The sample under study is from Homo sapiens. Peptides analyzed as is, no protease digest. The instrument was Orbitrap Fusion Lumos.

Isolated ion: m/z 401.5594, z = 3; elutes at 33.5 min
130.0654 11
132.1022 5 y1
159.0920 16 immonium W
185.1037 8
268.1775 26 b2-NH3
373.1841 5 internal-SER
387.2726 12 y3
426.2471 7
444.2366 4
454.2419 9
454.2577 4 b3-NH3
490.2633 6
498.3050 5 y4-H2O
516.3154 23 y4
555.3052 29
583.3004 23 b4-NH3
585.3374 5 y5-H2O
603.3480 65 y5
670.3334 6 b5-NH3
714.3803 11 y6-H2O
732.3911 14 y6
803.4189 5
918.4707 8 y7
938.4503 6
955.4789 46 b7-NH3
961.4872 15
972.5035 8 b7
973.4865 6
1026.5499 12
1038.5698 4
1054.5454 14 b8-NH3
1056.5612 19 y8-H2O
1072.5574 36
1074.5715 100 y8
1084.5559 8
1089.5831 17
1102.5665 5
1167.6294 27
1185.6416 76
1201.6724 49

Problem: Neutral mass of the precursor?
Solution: 1201.656 Da. Working: subtract the proton mass 1.00728 from the m/z, then multiply by 3.

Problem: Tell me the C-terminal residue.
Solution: It is leucine or isoleucine (L/I).

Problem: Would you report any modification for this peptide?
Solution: No modifications to list.

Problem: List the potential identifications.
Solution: {"KRWESERVL": "99%"}

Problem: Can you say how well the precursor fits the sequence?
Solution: The calculated m/z comes out at 401.5595, for an error of -0.3 ppm.

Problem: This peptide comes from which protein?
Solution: AP-3 complex subunit mu-1 (AP3M1, Q9Y2T2), residues 240 to 248.

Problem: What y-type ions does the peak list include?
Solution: y1, y3, y4, y5, y6, y7 and y8.

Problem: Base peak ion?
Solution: Ion y8 is the peak at m/z 1074.5715: the last 8 residues (RWESERVL), charge 1+.